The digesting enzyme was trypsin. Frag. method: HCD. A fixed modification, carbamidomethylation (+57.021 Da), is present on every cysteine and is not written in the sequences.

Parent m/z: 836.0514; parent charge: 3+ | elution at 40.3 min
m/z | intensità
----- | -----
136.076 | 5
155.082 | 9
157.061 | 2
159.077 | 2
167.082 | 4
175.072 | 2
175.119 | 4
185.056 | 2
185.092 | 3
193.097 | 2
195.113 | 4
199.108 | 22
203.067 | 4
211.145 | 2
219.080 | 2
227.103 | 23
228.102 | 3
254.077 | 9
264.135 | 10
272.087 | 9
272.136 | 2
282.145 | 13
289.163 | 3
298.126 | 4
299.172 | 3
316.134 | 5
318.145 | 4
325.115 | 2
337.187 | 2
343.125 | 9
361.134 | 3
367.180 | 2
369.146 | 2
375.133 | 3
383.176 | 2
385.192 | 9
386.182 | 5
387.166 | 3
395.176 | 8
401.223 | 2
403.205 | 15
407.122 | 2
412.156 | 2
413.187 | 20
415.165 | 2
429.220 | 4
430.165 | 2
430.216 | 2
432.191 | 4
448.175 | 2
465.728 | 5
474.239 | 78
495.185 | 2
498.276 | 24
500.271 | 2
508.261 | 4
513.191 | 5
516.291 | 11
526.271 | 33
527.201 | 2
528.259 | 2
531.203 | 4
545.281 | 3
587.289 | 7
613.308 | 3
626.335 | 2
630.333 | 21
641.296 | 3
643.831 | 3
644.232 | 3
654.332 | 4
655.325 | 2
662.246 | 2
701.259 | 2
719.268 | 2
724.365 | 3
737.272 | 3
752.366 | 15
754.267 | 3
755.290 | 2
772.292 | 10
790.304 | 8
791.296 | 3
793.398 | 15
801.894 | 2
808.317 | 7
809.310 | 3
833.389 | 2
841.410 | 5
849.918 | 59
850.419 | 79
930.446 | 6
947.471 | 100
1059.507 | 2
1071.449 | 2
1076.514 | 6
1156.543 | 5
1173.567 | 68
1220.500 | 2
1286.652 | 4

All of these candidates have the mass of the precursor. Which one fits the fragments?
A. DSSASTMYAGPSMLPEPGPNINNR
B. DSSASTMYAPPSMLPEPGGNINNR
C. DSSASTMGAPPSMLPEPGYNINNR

C fits best. Counting the matched b and y ions gives 8 for A, 8 for B and 20 for C.

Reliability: secure
Peak identities:
immonium Y	136.08
int(PG)	155.08
int(SA)	159.08
int(PS-H2O)	167.08
a2	175.07
y1	175.12
b2-H2O	185.06
int(PS)	185.09
int(PP)	195.11
int(PE-CO)	199.11
b2	203.07
int(LP)	211.15
int(SM)	219.08
int(PE)	227.10
int(PPS-H2O)	264.14
b3-H2O	272.09
y2-NH3	272.14
int(PPS)	282.15
y2	289.16
int(PSM)	316.13
int(PGY)	318.15
b4-H2O	343.13
b4	361.13
y3-NH3	386.18
y3	403.21
int(PPSM)	413.19
int(PSML)	429.22
int(PGYN)	432.19
y8-NH3++	465.73
y8++	474.24
y4-H2O	498.28
y4	516.29
int(PPSML)	526.27
b6-H2O	531.20
y10++	587.29
y5-NH3	613.31
y5	630.33
y11++	643.83
b7-H2O	662.25
b8-H2O	719.27
b8	737.27
b9-H2O	790.30
y6	793.40
b9	808.32
y7-NH3	833.39
y15-NH3++	841.41
y15++	849.92
y7	850.42
y8-NH3	930.45
y8	947.47
b12-H2O	1071.45
y9	1076.51
y10-NH3	1156.54
y10	1173.57
b13	1220.50
y11	1286.65